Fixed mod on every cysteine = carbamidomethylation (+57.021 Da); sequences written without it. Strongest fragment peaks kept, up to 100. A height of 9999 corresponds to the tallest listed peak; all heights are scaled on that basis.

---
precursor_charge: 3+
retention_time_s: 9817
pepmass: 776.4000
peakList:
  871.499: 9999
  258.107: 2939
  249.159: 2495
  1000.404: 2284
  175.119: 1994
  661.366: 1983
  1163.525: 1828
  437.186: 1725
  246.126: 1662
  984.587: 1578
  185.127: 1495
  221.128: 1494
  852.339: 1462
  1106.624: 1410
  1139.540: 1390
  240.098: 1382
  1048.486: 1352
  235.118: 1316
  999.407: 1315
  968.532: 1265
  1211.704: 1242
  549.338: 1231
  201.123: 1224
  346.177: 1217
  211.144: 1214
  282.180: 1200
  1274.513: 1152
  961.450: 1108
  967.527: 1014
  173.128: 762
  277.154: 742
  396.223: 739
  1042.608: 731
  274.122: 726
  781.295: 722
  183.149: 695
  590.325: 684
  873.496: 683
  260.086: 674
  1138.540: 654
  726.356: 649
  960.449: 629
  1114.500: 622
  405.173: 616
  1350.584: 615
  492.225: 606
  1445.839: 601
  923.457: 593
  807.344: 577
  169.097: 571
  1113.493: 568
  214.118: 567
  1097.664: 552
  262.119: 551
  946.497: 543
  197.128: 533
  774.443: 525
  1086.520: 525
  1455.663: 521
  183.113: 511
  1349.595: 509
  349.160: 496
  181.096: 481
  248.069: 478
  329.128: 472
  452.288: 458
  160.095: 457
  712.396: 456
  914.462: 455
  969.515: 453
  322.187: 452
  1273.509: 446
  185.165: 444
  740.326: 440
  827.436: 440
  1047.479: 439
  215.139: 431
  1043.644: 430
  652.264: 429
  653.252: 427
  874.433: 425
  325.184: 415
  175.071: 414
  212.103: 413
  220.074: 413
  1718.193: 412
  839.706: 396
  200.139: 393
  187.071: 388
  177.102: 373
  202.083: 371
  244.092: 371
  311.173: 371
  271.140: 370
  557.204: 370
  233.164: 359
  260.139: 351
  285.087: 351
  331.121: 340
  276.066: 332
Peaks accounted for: y1 (175.12), y5 (590.33), y6 (661.37), y7 (774.44), y8 (871.50), y9 (984.59), y10 (1097.66), y10++ (549.34), y11 (1211.70), y13 (1445.84), b2 (175.07), b13 (1455.66), b3-H2O (258.11), b4-H2O (405.17), internal PLA (282.18), internal PHN (349.16)
Sequence: SSTFNSQEPHNILPLASSQIR as its M+1 isotope
Reliability: probable
Mods: none; Molecular formula: C100H160N30O34; Theoretical neutral mass: 2325.1713 Da; Cleavages seen: 10 of 20

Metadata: organism=Homo sapiens. Experimental condition: material: eutopic endometrial stromal cells; clinical group: control (no endometriosis); method: SILAC spike-in standard, Q Exactive LC-MS/MS. Peptides were produced with trypsin as the protease. Dissociation method: HCD.